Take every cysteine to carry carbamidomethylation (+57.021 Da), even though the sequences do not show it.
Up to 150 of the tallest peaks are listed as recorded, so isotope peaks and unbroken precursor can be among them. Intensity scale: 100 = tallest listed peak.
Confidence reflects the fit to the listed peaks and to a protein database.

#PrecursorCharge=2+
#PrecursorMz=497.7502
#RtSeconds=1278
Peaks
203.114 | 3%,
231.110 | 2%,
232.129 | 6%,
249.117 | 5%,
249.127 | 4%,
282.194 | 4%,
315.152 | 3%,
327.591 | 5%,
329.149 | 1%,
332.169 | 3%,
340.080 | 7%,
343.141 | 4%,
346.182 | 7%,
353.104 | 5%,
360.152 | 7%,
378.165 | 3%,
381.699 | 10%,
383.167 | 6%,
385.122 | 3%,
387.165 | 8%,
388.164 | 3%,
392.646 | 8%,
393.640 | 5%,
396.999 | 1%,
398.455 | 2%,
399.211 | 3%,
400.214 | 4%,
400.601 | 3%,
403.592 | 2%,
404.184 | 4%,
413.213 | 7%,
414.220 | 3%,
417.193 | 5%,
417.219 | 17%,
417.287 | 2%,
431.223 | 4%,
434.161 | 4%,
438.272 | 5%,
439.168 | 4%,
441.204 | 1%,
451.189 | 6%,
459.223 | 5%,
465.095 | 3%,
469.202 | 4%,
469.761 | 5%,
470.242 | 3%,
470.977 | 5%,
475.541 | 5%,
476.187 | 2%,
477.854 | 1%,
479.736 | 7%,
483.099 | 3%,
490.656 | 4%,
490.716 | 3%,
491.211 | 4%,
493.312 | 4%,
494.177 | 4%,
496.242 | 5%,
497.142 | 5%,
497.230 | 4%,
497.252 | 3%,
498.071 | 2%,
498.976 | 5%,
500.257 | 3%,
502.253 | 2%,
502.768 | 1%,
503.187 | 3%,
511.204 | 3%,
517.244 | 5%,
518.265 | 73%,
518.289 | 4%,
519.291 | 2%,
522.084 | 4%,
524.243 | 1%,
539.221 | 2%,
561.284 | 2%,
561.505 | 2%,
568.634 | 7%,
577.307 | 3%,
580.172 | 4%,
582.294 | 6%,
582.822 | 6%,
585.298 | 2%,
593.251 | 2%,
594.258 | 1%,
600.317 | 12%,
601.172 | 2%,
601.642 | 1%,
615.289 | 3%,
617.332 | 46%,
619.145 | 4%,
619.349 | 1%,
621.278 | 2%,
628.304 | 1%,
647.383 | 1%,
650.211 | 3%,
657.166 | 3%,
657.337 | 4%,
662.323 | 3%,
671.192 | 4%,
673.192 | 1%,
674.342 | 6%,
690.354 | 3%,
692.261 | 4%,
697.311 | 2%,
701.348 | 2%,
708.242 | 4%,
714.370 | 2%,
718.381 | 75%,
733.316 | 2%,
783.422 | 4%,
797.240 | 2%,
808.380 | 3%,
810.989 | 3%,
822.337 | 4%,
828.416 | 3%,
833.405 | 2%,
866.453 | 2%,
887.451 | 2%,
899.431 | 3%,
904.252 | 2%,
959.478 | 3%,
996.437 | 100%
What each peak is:
  346.18 y3 +NGR
  417.22 y4 +A
  518.27 y5 +T
  617.33 y6 +V
  718.38 y7 +T
  378.17 b3 +EFT
  399.21 y4-H2O
  500.26 y5-H2O
  701.35 y7-NH3
  360.15 b3-H2O
  459.22 b4-H2O
Candidates:
  EFTVTANGR (confident, 99%)
Theoretical neutral mass: 993.4880 Da; Matched intensity: 33%; Cleavages seen: 5 of 8; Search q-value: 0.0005; Protein match: Beta-barrel porin type 2 (CCNA_00162, A0A0H3C3X1); Residues: 123-131; Termini: one end was not made by the enzyme

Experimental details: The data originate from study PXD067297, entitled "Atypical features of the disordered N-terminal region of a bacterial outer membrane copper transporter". The sample was taken from Caulobacter vibrioides NA1000. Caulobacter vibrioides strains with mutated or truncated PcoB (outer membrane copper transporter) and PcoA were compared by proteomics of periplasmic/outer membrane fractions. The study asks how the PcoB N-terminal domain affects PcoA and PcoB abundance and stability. Sample details: strain: NA1000; medium: PYE. Digestion enzyme: trypsin. Analysis was carried out on timsTOF Pro.